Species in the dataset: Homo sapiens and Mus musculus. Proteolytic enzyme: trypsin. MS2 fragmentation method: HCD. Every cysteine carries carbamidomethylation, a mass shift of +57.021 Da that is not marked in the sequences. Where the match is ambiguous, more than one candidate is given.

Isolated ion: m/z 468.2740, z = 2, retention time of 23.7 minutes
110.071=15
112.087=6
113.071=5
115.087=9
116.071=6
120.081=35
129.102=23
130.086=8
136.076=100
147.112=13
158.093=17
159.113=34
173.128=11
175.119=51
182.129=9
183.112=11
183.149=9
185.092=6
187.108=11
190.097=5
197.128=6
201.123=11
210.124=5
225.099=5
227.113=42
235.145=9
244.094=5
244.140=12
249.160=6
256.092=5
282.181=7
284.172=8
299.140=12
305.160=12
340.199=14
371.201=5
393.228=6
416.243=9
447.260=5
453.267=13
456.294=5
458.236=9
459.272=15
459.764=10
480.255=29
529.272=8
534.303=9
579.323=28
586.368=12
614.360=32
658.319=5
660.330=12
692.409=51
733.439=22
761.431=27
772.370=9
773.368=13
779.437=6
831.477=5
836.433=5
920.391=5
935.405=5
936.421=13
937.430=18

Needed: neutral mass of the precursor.
It is 934.533 Da, since (m/z − 1.00728) × 2 gives that value.

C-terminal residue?
Arginine [R].

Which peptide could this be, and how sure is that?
{"SRLVSAFR": 0.99}

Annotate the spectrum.
y(1) (175.119); y(6) (692.409); b(2)-NH3 (227.113); Imm-F (120.081); int(VS-CO) (159.113); b(6) (614.360); y(4) (480.255); y(5) (579.323); b(7) (761.431); a(7) (733.439); y(1)-NH3 (158.093); prec-H2O^2 (459.272); b(3)-NH3 (340.199); a(6) (586.368); y(2)-NH3 (305.160); b(2) (244.140); int(VS) (187.108); prec-NH3^2 (459.764); y(7)-NH3^2 (416.243); Imm-R-NH3 (112.087); y(3) (393.228); b(4) (456.294); y(7)-NH3 (831.477)

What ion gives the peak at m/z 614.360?
Ion b(6) is the peak at m/z 614.360: the first 6 residues (SRLVSA), charge 1+.